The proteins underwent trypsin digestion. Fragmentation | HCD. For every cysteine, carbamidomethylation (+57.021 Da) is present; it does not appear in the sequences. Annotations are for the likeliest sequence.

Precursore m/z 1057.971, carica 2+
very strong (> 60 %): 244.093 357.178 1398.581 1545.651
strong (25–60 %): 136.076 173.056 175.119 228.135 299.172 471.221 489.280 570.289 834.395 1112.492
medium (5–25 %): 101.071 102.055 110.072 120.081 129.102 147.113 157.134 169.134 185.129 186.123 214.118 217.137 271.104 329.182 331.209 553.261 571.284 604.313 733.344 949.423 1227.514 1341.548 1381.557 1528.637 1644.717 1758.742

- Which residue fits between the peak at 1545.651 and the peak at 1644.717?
  The difference is 99.066, which corresponds to valine (V), residue mass 99.068.

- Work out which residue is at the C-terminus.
  Arginine (R).

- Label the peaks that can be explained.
  175.119 [y1 +R], 331.209 [y3 +GV], 489.280 [y5 +GT], 733.344 [y7 +ED], 834.395 [y8 +T], 949.423 [y9 +D], 1112.492 [y10 +Y], 1227.514 [y11 +D], 1341.548 [y12 +N], 1398.581 [y13 +G], 1545.651 [y14 +F], 1644.717 [y15 +V], 173.056 [b1 +(carb)-E], 244.093 [b2 +A], 357.178 [b3 +L], 471.221 [b4 +N], 570.289 [b5 +V], 1381.557 [y13-NH3], 553.261 [b5-NH3], 329.182 [a3], 157.134 [internal AL-CO], 185.129 [internal AL], 186.123 [internal NV-CO], 214.118 [internal NV], 228.135 [internal LN], 299.172 [internal ALN], 102.055 [E immonium], 120.081 [F immonium], 136.076 [Y immonium]

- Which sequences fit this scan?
  (carb)-EALNVFGNDYDTEDGTGVR, 0.99

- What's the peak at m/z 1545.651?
  The annotation at m/z 1545.651 is y14, which stands for the last 14 residues (FGNDYDTEDGTGVR), charge 1+.

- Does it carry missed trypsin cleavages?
  No.